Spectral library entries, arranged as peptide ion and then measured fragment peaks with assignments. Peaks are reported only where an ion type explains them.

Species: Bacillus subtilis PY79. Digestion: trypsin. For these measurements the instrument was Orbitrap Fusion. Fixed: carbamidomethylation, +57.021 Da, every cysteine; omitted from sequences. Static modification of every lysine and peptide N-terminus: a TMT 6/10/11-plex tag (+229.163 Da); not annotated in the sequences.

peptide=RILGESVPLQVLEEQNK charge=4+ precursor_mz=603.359
101.0713 6 imm. Q
183.1497 4 internal-PL-CO
211.1447 4 internal-PL
230.1709 26 whole tag
243.1347 3 internal-LE
339.2038 9 internal-PLQ
376.2769 32 y1
473.2940 4 y2-NH3
490.3206 21 y2
600.3677 3 y3-H2O
601.3529 8 y3-NH3
618.3796 13 y3
747.4224 13 y4
798.5059 6 b5
857.5417 4 a6
867.5266 4 b6-H2O
876.4650 13 y5
885.5381 19 b6
956.6112 35 a7
966.5926 5 b7-H2O
984.6066 100 b7
989.5484 6 y6
1166.7465 15 a9
1194.7432 72 b9
1294.8073 21 a10
1322.8002 94 b10
1393.8783 4 a11
1421.8684 18 b11
Match confidence: secure

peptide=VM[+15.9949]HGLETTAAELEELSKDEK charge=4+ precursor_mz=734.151
230.1709 38 whole tag
301.2448 12 a1
376.2770 26 y1
476.2757 18 b2
505.3202 27 y2
549.3372 26 b3-CH4SO
585.3411 37 a3
606.3586 52 b4-CH4SO
613.3350 53 b3
620.3465 12 y3
670.3571 100 b4
719.4395 19 b5-CH4SO
755.4462 35 a5
783.4412 40 b5
848.4847 38 b6-CH4SO
912.4837 58 b6
995.5201 35 b7-H2O
1064.6379 41 y5
1096.5696 29 b8-H2O
1167.6074 19 b9-H2O
1177.7224 40 y6
1306.7651 39 y7
1435.8053 55 y8
1548.8871 56 y9
1659.9268 15 y10-H2O
1677.9363 35 y10
1748.9731 52 y11
1820.0103 36 y12
1921.0577 17 y13
Match confidence: secure